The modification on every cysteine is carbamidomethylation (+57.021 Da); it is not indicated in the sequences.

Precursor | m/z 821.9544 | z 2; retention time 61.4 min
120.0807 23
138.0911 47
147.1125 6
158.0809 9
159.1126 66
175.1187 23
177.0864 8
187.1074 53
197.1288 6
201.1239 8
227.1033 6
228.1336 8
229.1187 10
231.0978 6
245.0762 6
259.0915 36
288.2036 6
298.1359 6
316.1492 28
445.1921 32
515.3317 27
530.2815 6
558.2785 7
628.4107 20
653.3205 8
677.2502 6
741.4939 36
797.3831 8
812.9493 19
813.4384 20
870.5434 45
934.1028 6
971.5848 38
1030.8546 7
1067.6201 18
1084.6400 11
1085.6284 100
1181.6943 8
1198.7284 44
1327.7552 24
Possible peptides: {"SVEELNTELLNLLR": "high"}
Mods: none; Theoretical neutral mass: 1641.8938 Da; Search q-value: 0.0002; Stretches of unproven order: S1-V2, N11-L12
Assigned peaks: {"1085.6284": "y9", "159.1126": "a2", "187.1074": "b2", "870.5434": "y7", "1198.7284": "y10", "971.5848": "y8", "741.4939": "y6", "259.0915": "internal EE", "445.1921": "b4", "316.1492": "b3", "515.3317": "y4", "1327.7552": "y11", "175.1187": "y1", "628.4107": "y5", "813.4384": "parent-NH3^2", "812.9493": "parent-H2O^2", "1067.6201": "y9-H2O", "229.1187": "internal VE", "201.1239": "internal VE-CO", "1181.6943": "y10-NH3", "228.1336": "internal LN", "558.2785": "b5", "231.0978": "internal TE", "530.2815": "a5", "288.2036": "y2", "298.1359": "b3-H2O"}

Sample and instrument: Experimental condition: method: data-dependent acquisition. Proteolysis: trypsin. Fragmentation was done with HCD.